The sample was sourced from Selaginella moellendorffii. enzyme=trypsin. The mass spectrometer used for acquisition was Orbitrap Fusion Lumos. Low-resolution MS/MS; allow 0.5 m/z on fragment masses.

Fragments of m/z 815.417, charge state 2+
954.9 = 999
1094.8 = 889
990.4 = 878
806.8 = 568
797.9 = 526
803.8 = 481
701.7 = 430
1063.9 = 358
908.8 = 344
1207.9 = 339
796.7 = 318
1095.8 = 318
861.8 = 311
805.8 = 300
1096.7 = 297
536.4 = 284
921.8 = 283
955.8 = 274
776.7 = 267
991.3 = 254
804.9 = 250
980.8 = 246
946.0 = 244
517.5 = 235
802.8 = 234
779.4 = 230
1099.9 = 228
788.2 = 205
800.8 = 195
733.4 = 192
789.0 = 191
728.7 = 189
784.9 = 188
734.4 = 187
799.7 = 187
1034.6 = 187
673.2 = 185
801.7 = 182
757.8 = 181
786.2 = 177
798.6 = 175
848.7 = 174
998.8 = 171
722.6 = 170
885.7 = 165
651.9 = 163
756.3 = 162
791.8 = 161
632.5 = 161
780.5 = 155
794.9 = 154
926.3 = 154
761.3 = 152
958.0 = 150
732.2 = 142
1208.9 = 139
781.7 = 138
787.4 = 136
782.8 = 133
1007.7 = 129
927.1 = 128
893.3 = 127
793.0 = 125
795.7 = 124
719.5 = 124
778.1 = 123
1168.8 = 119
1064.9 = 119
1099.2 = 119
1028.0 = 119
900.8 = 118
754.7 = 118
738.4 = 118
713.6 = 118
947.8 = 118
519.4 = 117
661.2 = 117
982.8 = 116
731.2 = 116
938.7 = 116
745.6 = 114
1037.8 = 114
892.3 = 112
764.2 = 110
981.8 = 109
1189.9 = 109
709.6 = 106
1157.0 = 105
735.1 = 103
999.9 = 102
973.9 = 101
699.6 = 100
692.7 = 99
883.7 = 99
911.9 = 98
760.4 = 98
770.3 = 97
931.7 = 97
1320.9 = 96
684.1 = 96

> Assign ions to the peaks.
632.5 = y6, 745.6 = y7 +L, 908.8 = y8 +Y, 1094.8 = y10 +GE, 1207.9 = y11 +L, 701.7 = y13 2+ +GH, 536.4 = b5, 722.6 = b7 +GE, 885.7 = b8 +Y, 1168.8 = b11 +LGL, 1037.8 = y9 or b10-H2O, 806.8 = precursor-H2O 2+, 1095.8 = y10 13C, 1208.9 = y11 13C

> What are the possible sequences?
{"LDGHLGEYLGLTGER": 0.99}

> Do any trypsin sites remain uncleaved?
No missed sites.

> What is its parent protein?
3-hydroxyisobutyryl-CoA hydrolase (SELMODRAFT_86180, D8R690), residues 144 to 158 (not unique: other genes encoding it, 1).

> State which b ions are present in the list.
b5, b7, b8 and b11.

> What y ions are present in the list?
y6, y7, y8, y10, y11 and y13.